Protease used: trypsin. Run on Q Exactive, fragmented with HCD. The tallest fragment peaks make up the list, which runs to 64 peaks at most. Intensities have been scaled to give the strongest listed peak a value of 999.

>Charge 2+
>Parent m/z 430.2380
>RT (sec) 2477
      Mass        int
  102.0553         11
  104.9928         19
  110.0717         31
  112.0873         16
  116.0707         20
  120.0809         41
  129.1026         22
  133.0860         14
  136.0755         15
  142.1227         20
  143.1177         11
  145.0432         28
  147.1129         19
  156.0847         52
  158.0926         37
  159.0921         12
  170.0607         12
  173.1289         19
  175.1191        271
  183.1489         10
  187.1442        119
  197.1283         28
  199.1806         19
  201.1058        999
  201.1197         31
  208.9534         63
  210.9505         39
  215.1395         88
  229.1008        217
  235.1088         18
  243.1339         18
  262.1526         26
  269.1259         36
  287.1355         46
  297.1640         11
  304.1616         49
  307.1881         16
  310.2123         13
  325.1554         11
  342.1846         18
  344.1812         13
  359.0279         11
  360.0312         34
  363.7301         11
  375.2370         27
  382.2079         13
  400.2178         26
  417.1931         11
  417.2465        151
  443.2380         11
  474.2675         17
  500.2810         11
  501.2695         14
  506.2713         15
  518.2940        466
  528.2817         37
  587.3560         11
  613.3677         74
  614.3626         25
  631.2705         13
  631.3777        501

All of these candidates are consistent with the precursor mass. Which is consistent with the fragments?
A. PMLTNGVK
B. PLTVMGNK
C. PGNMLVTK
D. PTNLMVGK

Choice A (PMLTNGVK). Tally of matched b and y ions: 6 for A, 1 for B, 2 for C and 1 for D.

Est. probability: 95%
Explained peaks: a2 201.1058, y6 631.3777, y5 518.2940, b2 229.1008, y4 417.2465, internal LT-CO 187.1442, internal LT 215.1395, y6-H2O 613.3677, internal LT-H2O 197.1283, y4-NH3 400.2178, y1-H2O 129.1026, y1 147.1129, b3 342.1846, y6-H2O²⁺ 307.1881, y5-NH3 501.2695, y5-H2O 500.2810